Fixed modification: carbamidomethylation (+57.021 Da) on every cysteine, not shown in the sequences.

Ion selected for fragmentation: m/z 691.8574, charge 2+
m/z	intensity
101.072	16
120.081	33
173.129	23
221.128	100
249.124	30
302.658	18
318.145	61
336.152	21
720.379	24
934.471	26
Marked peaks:
720.379  y6
934.471  y8
249.124  b2
336.152  b3
318.145  b3-H2O
221.128  a2
101.072  Q immonium
120.081  F immonium
Top hit: TFSIVDAAFQQR 90%
Modified residues: none | Formula: C62H95N17O19 | Monoisotopic mass: 1381.6990 Da | Error: +0.9 ppm | Explained intensity: 88% | Cleavages seen: 4 of 11 | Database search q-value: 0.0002 | Neutral mass: 1381.700 Da | Order not fixed by the main ion series: T1-F2, V5-D6, A7-R12

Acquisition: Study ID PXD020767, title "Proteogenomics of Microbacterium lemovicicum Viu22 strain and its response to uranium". The sample originates from Microbacterium sp. LEw-1055. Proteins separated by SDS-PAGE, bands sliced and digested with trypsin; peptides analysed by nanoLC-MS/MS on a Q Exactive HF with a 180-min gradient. The sample: strain: Viu22. Enzymatic digestion was performed using trypsin. Recorded on Q Exactive HF.